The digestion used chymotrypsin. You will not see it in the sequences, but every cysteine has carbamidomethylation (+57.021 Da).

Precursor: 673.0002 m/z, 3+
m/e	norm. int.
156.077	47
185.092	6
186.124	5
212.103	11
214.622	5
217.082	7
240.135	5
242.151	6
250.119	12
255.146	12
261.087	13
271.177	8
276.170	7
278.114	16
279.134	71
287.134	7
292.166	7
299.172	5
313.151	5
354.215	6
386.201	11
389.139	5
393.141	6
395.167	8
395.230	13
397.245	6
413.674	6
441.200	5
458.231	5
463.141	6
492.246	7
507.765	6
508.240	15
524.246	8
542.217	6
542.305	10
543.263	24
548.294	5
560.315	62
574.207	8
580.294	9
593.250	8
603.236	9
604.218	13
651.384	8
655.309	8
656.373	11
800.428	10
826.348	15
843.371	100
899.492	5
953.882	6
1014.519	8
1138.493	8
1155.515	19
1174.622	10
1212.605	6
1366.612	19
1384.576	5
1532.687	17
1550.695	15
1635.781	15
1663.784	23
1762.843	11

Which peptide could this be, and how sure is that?
RRDDNADPTNPNPSIVVH
Probability correct: 0.99

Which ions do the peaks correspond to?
[(843.371, "b7"), (156.077, "y1"), (543.263, "b4"), (1663.784, "b15"), (1155.515, "b10"), (1366.612, "b12"), (1532.687, "b14-H2O"), (1635.781, "a15"), (1550.695, "b14"), (826.348, "b7-NH3"), (255.146, "y2"), (1762.843, "b16"), (212.103, "internal NP"), (1174.622, "y11"), (651.384, "y6"), (1138.493, "b10-NH3"), (524.246, "internal PTNPN"), (397.245, "internal PSIV"), (185.092, "internal PS"), (413.674, "b7-NH3++"), (354.215, "y3"), (313.151, "internal PTN"), (214.622, "b3++")]